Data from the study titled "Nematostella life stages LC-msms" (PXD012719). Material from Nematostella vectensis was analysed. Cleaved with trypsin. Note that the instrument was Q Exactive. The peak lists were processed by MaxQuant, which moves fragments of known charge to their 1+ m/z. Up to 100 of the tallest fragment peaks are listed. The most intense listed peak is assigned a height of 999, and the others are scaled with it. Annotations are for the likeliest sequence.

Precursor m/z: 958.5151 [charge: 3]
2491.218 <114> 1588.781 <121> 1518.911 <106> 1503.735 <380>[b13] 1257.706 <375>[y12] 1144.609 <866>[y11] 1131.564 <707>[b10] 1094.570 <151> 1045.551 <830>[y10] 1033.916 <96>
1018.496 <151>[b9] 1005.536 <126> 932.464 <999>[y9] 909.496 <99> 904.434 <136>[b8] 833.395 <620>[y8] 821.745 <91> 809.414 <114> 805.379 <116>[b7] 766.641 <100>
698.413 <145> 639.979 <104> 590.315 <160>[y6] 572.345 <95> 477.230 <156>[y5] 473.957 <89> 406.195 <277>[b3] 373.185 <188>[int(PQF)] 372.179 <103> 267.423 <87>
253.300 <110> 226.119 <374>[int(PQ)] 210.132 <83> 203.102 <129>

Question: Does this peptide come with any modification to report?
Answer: No, none to report.

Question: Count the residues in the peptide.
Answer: Residues: 26.

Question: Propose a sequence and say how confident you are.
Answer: YLEEAAQVNLPQFLLVLVNELADGSK
Match probability: 0.99

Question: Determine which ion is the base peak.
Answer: m/z 932.464 is identified as y9, representing the last 9 residues (VNELADGSK), charge 1+.

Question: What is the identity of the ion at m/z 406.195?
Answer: m/z 406.195 is identified as b3, representing the first 3 residues (YLE), charge 1+.

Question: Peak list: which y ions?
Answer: y5, y6, y8, y9, y10, y11 and y12.

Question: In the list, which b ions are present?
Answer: b3, b7, b8, b9, b10 and b13.